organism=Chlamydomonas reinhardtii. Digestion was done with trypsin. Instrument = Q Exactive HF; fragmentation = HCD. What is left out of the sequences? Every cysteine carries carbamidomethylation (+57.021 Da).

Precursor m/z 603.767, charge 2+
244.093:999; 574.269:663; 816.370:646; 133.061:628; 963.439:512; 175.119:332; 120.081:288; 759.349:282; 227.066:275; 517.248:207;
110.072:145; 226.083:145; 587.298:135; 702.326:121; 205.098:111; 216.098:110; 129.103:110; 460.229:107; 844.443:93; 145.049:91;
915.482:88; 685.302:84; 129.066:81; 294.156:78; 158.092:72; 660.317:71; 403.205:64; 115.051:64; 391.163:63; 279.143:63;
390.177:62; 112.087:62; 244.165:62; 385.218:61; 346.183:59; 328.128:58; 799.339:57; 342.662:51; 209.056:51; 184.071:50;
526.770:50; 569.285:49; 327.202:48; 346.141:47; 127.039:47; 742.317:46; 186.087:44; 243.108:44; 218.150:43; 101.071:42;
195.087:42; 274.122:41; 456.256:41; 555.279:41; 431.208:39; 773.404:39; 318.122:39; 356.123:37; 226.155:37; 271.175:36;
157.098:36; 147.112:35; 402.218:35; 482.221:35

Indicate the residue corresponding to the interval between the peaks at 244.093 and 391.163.
Difference 147.070, in line with phenylalanine (F) (residue mass 147.068).

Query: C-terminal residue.
It is arginine (R).

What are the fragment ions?
101.07 [immonium Q]; 112.09 [immonium R-NH3]; 115.05 [int GG]; 120.08 [immonium F]; 158.09 [y1-NH3]; 175.12 [y1]; 186.09 [int GQ]; 205.10 [int FG]; 216.10 [a2]; 226.08 [b2-H2O]; 227.07 [b2-NH3]; 243.11 [int GGQ]; 244.09 [b2]; 346.18 [y4]; 390.18 [int QFGG]; 391.16 [b3]; 403.21 [y5]; 460.23 [y6]; 482.22 [y12 2+]; 517.25 [y7]; 574.27 [y8]; 685.30 [y9-NH3]; 702.33 [y9]; 742.32 [y10-NH3]; 759.35 [y10]; 799.34 [y11-NH3]; 816.37 [y11]; 963.44 [y12]

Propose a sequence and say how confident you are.
#1 DQFGGQGGGGGGGR, 99%

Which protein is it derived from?
Uncharacterized protein (CHLRE_17g721250v5, A0A2K3CQB1), residues 351 to 364.

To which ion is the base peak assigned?
m/z 244.093 represents b2, namely the first 2 residues (DQ), charge 1+.